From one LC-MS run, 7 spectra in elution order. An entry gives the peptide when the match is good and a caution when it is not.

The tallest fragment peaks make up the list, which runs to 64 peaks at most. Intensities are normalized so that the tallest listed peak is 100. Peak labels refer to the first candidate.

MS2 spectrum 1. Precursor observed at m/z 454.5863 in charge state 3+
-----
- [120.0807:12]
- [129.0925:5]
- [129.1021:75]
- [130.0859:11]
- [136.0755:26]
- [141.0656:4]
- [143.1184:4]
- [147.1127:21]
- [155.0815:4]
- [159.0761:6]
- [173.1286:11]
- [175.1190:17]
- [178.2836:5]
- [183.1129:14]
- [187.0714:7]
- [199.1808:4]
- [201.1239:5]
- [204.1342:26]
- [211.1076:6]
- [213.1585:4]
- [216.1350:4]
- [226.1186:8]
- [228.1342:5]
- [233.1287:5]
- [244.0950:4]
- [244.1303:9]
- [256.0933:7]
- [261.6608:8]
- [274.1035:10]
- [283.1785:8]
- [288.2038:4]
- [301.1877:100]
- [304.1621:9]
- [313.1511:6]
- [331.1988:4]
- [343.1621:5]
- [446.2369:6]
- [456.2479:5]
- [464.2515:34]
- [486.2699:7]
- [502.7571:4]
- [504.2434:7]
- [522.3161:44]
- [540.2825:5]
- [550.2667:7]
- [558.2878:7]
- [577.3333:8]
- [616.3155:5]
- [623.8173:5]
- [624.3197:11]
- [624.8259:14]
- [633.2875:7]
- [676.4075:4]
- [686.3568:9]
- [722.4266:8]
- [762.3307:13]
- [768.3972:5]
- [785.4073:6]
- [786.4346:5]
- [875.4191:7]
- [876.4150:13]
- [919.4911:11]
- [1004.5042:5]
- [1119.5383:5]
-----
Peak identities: 147.11 (y(1)+) | 204.13 (y(2)+) | 301.19 (y(3)+) | 464.25 (y(4)+) | 577.33 (y(5)+) | 676.41 (y(6)+) | 919.49 (y(8)+) | 624.83 (y(11)++) | 228.13 (b(2)+) | 558.29 (b(5)+) | 686.36 (b(6)+) | 785.41 (b(7)+) | 129.10 (y(1)-H2O+) | 130.09 (y(1)-NH3+) | 283.18 (y(3)-H2O+) | 446.24 (y(4)-H2O+) | 616.32 (y(11)-NH3++) | 211.11 (b(2)-NH3+) | 540.28 (b(5)-H2O+) | 768.40 (b(7)-NH3+) | 155.08 (PG internal) | 213.16 (VI internal) | 216.14 (SK internal) | 244.10 (N(deam)Q internal) | 244.13 (KN(deam) internal) | 343.16 (N(deam)QV internal) | 456.25 (N(deam)QVI internal) | 136.08 (imm Y)
Possible sequences:
1. LNSKN(deam)QVIYPGK: 0.95

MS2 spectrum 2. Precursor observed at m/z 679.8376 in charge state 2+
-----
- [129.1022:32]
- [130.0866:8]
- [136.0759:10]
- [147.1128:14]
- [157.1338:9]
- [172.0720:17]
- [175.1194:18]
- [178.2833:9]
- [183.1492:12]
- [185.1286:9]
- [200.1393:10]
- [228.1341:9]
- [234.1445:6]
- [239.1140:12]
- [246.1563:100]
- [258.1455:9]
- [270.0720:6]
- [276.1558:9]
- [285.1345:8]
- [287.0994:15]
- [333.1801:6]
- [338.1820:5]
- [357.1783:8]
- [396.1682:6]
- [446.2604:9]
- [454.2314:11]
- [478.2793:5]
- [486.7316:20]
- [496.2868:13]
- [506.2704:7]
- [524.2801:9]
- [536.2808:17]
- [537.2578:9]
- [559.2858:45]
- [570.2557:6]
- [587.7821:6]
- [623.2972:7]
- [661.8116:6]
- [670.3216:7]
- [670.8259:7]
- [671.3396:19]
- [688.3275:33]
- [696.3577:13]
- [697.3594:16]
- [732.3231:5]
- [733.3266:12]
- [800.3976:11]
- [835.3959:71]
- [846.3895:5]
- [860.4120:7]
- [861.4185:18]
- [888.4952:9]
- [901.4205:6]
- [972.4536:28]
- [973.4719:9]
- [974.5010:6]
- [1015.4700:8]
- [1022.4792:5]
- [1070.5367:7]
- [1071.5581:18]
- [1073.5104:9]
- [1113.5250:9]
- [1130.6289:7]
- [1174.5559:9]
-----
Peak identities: 175.12 (y(1)+) | 246.16 (y(2)+) | 559.29 (y(5)+) | 688.33 (y(6)+) | 835.40 (y(7)+) | 972.45 (y(8)+) | 486.73 (y(8)++) | 1073.51 (y(9)+) | 537.26 (y(9)++) | 1174.56 (y(10)+) | 587.78 (y(10)++) | 623.30 (y(11)++) | 185.13 (b(2)+) | 524.28 (b(5)+) | 800.40 (b(7)+) | 1113.53 (b(10)+) | 670.32 (y(6)-H2O+) | 506.27 (b(5)-H2O+) | 157.13 (a(2)+) | 496.29 (a(5)+) | 239.11 (TH internal) | 285.13 (HF internal)
Possible sequences:
1. LATTHFEPTDAR: 0.99

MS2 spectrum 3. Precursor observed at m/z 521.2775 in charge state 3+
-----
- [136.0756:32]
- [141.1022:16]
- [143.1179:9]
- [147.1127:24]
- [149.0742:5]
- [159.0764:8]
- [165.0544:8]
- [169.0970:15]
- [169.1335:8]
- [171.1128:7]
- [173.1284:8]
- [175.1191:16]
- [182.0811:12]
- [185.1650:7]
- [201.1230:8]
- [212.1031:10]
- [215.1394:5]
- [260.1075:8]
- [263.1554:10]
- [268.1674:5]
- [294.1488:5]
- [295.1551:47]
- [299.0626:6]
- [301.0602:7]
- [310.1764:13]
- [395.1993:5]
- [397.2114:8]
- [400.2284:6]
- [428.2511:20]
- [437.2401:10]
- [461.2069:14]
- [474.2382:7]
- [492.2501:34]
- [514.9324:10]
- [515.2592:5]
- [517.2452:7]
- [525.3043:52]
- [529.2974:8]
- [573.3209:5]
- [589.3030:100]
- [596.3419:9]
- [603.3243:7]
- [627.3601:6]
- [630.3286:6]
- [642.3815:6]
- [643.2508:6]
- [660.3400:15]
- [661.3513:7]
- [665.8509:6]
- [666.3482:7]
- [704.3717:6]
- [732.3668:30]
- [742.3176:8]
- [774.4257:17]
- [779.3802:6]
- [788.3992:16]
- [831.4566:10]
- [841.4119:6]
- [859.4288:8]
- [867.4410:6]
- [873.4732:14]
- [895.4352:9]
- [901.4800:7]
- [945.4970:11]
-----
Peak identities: 147.11 (y(1)+) | 294.15 (y(2)+) | 395.20 (y(3)+) | 492.25 (y(4)+) | 589.30 (y(5)+) | 295.16 (y(5)++) | 660.34 (y(6)+) | 260.11 (b(2)+) | 517.25 (b(4)+) | 630.33 (b(5)+) | 788.40 (b(7)+) | 901.48 (b(8)+) | 428.25 (y(4)-CH4SO+) | 474.24 (y(4)-H2O+) | 525.30 (y(5)-CH4SO+) | 263.16 (y(5)-CH4SO++) | 596.34 (y(6)-CH4SO+)
Possible sequences:
1. MQKEIASLAPPTM(ox)K with an M+1 precursor: 0.95

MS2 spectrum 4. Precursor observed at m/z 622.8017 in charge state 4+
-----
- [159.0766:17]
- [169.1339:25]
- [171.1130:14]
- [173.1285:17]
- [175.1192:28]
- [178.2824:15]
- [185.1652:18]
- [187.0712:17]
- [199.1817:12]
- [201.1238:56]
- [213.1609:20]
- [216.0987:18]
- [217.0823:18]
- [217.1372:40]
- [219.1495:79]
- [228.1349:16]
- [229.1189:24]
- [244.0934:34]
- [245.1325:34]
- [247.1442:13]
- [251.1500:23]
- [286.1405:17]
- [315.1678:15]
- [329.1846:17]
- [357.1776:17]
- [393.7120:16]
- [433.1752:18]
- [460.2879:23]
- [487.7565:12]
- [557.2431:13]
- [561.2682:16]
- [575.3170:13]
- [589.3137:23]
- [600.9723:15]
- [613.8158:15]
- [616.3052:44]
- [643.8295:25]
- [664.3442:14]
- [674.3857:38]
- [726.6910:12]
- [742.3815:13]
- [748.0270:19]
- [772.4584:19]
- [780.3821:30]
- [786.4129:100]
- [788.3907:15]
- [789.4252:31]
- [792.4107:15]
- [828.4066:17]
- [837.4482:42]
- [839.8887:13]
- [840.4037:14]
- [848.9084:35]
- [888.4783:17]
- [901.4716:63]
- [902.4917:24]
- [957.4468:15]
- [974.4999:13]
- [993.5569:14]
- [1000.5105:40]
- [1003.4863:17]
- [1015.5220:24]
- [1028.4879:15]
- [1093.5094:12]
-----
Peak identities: 175.12 (y(1)+) | 575.32 (y(5)+) | 674.39 (y(6)+) | 837.45 (y(7)+) | 974.50 (y(8)+) | 487.76 (y(8)++) | 643.83 (y(11)++) | 780.38 (y(14)++) | 848.91 (y(15)++) | 748.03 (y(20)+++) | 561.27 (y(20)++++) | 247.14 (b(2)+) | 957.45 (b(17)++) | 329.18 (y(6)-NH3++) | 219.15 (a(2)+) | 286.14 (DGL internal) | 433.18 (DGLM(ox) internal)
Possible sequences:
1. FVDGLM(ox)IHSGEPTNHYVD(me)TAVR: 0.35
2. anything else: 0.65

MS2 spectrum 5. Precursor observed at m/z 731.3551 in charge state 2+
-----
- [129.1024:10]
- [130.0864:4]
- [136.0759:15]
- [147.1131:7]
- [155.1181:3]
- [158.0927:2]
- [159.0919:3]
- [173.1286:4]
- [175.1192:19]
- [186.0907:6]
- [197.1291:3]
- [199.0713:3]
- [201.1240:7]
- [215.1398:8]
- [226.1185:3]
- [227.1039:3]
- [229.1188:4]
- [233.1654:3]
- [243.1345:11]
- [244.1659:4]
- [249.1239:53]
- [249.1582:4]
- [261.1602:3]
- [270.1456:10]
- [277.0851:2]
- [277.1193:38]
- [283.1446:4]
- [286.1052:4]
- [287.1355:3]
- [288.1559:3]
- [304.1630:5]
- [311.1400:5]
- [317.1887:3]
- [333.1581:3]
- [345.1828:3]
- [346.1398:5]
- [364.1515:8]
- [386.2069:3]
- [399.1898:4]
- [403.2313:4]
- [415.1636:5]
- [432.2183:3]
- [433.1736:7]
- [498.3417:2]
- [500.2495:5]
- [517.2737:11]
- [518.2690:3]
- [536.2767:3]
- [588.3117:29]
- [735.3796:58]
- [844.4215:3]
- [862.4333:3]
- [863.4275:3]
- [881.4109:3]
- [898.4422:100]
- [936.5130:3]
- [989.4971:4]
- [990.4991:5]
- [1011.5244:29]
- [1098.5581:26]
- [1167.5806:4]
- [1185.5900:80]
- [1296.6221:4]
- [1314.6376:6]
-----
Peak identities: no ion series assigned
Possible sequences: unidentified

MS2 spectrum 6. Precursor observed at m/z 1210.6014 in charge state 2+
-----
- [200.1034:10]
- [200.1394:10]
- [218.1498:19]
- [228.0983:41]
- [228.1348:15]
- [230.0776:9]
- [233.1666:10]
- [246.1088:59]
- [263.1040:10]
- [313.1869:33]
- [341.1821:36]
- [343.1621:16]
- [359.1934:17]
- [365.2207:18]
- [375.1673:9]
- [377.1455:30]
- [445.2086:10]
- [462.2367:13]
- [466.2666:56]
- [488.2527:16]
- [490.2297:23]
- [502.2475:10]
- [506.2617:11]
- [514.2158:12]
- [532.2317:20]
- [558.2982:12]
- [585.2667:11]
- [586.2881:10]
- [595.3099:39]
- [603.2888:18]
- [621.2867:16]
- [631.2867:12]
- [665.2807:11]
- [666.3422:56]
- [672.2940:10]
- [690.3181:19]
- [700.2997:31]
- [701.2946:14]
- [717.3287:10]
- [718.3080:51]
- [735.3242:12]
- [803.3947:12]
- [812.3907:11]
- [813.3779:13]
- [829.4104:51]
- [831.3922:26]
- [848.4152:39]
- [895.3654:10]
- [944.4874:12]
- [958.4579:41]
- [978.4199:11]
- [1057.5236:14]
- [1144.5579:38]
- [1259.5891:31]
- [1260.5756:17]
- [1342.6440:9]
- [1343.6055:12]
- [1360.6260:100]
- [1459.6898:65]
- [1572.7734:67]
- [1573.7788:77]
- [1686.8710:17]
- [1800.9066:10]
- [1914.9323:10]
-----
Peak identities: no ion series assigned
Possible sequences: unknown

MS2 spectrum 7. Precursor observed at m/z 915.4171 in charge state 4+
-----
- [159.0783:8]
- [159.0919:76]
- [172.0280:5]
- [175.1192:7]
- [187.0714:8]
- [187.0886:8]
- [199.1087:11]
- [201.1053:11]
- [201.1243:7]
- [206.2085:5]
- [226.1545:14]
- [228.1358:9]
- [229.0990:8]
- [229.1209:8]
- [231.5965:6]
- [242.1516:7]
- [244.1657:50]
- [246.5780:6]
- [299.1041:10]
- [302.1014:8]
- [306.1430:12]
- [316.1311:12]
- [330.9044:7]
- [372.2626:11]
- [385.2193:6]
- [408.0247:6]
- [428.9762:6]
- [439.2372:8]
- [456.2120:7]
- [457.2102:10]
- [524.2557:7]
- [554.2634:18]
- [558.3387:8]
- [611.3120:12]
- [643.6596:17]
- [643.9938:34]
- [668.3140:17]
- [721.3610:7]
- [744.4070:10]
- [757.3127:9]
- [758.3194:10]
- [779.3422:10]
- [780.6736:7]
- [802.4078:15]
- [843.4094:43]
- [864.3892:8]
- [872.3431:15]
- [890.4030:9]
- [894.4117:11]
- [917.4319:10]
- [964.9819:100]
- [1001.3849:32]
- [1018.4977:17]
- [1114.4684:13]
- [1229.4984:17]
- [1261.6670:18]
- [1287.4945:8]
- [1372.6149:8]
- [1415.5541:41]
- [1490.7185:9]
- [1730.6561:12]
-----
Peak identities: no ion series assigned
Possible sequences: unknown

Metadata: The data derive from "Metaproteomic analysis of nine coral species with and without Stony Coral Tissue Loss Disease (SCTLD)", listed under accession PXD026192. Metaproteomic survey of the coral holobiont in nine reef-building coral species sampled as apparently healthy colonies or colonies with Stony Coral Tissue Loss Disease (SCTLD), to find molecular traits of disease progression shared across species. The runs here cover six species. Conditions of this sample: organism: Pseudodiploria clivosa; material: coral nubbin (tissue with skeleton). Proteolysis was carried out with trypsin. Tandem mass spectra were obtained on Orbitrap Fusion Lumos.